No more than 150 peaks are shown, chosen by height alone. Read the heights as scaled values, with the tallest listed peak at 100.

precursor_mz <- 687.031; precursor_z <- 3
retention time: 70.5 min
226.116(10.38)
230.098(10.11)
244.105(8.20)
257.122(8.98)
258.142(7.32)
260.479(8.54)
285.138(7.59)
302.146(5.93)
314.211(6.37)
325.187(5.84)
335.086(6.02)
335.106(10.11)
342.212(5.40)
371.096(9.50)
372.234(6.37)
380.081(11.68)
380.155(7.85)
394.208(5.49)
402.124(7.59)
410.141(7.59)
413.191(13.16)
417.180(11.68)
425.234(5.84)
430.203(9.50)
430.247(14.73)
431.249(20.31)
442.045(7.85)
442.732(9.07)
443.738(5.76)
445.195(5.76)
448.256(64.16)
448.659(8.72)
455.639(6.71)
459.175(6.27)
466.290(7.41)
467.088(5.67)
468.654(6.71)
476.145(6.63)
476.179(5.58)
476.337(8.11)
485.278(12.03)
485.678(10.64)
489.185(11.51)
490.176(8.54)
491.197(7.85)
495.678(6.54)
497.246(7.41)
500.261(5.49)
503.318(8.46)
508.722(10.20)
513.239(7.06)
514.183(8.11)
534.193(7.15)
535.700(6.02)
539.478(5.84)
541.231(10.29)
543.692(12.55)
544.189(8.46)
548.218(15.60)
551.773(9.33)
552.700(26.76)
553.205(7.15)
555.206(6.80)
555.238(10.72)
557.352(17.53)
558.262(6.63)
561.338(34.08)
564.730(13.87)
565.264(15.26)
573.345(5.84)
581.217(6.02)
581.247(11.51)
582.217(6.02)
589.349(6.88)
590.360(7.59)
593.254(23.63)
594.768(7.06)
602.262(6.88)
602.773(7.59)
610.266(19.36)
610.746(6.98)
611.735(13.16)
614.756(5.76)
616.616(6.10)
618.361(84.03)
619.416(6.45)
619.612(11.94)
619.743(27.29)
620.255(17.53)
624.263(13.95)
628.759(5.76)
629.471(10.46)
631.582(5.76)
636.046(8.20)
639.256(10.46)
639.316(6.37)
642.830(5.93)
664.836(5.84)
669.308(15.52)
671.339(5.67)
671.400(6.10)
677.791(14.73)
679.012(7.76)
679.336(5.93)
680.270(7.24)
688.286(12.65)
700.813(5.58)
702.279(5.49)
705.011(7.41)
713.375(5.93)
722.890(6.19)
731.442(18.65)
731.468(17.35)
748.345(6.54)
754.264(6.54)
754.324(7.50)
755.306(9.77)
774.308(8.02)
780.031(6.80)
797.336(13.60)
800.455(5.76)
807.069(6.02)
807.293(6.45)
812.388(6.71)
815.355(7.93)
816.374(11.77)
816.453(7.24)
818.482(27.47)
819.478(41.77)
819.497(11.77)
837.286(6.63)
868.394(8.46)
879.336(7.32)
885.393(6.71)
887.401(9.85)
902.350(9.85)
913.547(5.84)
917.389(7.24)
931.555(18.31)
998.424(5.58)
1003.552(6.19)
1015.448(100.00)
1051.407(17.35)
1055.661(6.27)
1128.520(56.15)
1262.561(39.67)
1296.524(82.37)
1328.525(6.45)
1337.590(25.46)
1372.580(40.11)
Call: IPC(+57.02)DVTEAEIISLGLPFGK
Conf.: 90%
Close rivals: n/a
Modifications: carbamidomethylation on C3; Share of listed intensity explained: 26%; Cleavages seen: 8 of 18; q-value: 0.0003; Taxon: Homo sapiens; Stretches of unproven order: I1-E7, A8-E9, P16-K19
Peak labels: 448.256 (y4), 561.338 (y5), 618.361 (y6), 731.442 (y7), 818.482 (y8), 931.555 (y9), 466.290 (y9^2+), 815.355 (b7), 1015.448 (b9), 1128.520 (b10), 430.247 (y4-H2O), 800.455 (y8-H2O), 913.547 (y9-H2O), 797.336 (b7-H2O), 868.394 (b8-H2O), 258.142 (internal SLG), 445.195 (internal DVTE), 476.179 (internal C(+57.02)DVT), 702.279 (internal PC(+57.02)DVTE)

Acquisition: Sample source (organism): Homo sapiens. Sample conditions: strain: FreeStyle 293-F; material: cells; treatment: biotinylated GCGR antagonist; dose: 1 µM; time: 10 min. Proteins were subjected to digestion with trypsin.